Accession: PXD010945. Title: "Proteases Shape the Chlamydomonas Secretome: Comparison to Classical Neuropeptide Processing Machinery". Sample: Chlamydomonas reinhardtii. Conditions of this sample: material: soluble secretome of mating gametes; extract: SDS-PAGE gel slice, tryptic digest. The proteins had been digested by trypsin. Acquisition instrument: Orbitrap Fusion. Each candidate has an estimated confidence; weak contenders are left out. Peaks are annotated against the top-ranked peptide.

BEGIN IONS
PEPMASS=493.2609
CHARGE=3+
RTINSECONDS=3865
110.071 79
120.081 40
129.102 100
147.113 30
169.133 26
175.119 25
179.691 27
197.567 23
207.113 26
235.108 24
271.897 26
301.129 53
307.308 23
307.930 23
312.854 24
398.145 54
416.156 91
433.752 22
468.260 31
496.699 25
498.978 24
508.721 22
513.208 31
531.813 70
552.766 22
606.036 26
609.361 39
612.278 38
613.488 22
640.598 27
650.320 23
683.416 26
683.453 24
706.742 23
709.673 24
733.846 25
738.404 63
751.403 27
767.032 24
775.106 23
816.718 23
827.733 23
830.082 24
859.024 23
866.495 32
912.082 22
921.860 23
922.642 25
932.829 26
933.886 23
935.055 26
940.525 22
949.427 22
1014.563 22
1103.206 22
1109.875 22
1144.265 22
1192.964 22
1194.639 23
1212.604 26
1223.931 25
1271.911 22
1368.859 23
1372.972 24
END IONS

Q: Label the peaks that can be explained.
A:
129.102: y1-18
416.156: b3
110.071: Imm-H
531.813: y9^2
738.404: y6
398.145: b3-18
301.129: b2
120.081: Imm-F
609.361: y5
612.278: b5
866.495: y7
513.208: b4
147.113: y1
433.752: y7^2

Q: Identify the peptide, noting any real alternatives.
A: HYDPVKETLTFK
Conf.: firm, 99%

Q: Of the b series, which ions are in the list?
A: b2, b3, b4 and b5.

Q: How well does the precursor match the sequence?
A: The expected m/z is 493.2610, making the error -0.3 ppm.

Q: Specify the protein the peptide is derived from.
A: ubiquitinyl hydrolase 1 (CHLRE_07g336200v5, A0A2K3DKA3), residues 717 to 728.